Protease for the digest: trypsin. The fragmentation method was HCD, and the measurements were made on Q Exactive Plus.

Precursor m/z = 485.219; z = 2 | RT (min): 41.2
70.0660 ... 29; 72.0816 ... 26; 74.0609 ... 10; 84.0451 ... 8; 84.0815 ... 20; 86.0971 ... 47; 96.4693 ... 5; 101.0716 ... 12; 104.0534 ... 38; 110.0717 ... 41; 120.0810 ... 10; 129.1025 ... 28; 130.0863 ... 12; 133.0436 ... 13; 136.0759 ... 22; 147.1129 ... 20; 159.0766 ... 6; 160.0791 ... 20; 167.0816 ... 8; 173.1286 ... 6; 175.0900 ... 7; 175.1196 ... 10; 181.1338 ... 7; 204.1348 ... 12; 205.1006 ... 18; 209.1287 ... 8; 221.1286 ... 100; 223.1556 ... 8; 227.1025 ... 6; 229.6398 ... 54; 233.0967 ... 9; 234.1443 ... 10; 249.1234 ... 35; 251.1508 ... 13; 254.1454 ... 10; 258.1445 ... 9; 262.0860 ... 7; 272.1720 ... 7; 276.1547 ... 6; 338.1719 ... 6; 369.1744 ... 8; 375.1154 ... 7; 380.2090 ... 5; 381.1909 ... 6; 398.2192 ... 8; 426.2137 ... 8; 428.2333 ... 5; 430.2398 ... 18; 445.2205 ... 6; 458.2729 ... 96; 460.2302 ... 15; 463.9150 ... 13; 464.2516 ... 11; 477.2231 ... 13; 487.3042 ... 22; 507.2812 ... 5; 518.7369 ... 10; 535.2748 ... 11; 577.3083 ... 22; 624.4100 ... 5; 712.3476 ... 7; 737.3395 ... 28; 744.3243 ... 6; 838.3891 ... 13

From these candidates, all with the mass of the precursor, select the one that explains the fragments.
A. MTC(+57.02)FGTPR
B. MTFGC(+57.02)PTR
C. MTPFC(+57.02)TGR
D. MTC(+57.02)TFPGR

Choice A (MTC(+57.02)FGTPR). For the b and y ions, the match counts are 8 for A, 5 for B, 6 for C and 6 for D.

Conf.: high, 99%
Annotation: imm M at 104.0534; imm P at 70.0660; y(6) at 737.3395; y(5) at 577.3083; y(4) at 430.2398; a(2) at 205.1006; imm C(cam) at 133.0436; y(7) at 838.3891; imm F at 120.0810; imm T at 74.0609; y(1) at 175.1196; b(2) at 233.0967; y(6)(2+) at 369.1744; b(3)-18 at 375.1154; y(2) at 272.1720